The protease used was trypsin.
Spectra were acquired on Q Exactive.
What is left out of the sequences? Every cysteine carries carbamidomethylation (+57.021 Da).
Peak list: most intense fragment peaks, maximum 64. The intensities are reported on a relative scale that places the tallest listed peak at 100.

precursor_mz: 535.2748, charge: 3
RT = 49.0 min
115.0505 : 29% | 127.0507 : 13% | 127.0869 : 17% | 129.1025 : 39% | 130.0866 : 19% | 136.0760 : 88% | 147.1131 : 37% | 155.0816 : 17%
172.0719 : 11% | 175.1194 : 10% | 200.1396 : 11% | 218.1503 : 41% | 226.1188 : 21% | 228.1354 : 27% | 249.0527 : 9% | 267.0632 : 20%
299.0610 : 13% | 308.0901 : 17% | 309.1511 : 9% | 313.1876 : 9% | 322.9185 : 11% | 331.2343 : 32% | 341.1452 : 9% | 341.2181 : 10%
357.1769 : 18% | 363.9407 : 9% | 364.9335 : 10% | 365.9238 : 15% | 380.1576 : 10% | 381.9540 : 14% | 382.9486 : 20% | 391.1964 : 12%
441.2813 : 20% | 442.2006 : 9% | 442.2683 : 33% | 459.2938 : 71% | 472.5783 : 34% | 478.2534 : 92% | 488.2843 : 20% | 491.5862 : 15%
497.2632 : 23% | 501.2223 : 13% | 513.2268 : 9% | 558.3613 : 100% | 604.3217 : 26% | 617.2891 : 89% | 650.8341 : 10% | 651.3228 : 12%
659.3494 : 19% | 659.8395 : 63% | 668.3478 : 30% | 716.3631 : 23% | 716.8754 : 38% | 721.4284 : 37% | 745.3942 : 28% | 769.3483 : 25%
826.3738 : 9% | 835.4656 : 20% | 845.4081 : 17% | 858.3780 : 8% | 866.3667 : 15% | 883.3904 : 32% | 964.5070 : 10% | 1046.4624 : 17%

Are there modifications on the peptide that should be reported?
Nope.

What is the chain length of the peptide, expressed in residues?
Peptide length = 15 residues.

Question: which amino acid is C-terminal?
Lysine, symbol K.

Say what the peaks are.
y1 at 147.11, y2 at 218.15, y3 at 331.23, y4 at 459.29, y5 at 558.36, y6 at 721.43, y7 at 835.47, y8 at 964.51, y10 2+ at 604.32, y11 2+ at 668.35, y12 2+ at 716.88, y12 3+ at 478.25, y13 2+ at 745.39, y13 3+ at 497.26, b2 at 115.05, b3 at 172.07, b8 at 769.35, b9 at 883.39, b9 2+ at 442.20, b10 at 1046.46, y1-H2O at 129.10, y1-NH3 at 130.09, y2-H2O at 200.14, y4-H2O at 441.28, y4-NH3 at 442.27, y11-H2O 2+ at 659.35, y11-NH3 2+ at 659.84, b5-NH3 at 380.16, b9-NH3 at 866.37, internal GP-CO at 127.09, internal GP at 155.08, internal PQ at 226.12, internal VQ at 228.14, internal QLA at 313.19, internal PQD at 341.15, internal VQL at 341.22, internal YVQ at 391.20, immonium Y at 136.08

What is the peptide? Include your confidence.
GGGPQDKENYVQLAK
Confidence: high, 99%